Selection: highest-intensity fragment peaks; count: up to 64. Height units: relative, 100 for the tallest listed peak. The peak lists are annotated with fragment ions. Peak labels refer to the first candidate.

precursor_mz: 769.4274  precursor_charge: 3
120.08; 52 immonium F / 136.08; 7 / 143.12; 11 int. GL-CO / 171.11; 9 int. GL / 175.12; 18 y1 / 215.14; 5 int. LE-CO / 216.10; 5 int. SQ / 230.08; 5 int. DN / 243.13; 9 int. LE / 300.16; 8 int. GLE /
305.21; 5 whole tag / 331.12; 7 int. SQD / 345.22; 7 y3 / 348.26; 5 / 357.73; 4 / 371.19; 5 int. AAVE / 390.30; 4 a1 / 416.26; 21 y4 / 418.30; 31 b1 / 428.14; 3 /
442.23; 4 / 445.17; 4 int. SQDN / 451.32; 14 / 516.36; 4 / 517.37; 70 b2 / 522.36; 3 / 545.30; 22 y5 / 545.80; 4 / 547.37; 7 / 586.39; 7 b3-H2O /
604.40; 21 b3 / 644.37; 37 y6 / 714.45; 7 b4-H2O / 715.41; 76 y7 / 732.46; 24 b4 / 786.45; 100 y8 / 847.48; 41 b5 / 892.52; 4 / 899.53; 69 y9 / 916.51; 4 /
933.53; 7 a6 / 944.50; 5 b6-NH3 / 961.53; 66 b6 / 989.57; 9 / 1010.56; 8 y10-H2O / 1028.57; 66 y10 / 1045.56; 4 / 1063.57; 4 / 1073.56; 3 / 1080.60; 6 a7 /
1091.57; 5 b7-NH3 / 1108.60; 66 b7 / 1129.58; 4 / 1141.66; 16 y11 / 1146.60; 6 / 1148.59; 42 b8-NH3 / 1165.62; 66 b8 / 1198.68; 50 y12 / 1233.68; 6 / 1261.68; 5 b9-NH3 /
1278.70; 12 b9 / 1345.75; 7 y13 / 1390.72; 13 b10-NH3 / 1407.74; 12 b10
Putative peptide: [+304.2071]-LVSQDNFGLELAAVEAAVR
Certainty: 0.99
Next best: none found
Elemental formula: C96[13C]7H169N25[15N]2O32
Calculated mass: 2305.2603 Da
Mass error: +0.1 ppm
Explained intensity: 92%
Cleavages seen: 17 of 18
Species: Rattus norvegicus
Neutral mass: 2305.260 Da
Stretches of unproven order: A17-V18

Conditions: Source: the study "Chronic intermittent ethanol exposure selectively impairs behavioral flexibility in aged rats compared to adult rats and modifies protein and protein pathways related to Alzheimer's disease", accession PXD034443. The sample originates from Rattus norvegicus. Sample details: material: hippocampus; time: aged (70 weeks old at start); tmt mix: ethanol gavage and water gavage rats; fraction: 2. Proteins were digested with trypsin. These spectra were measured on Q Exactive HF.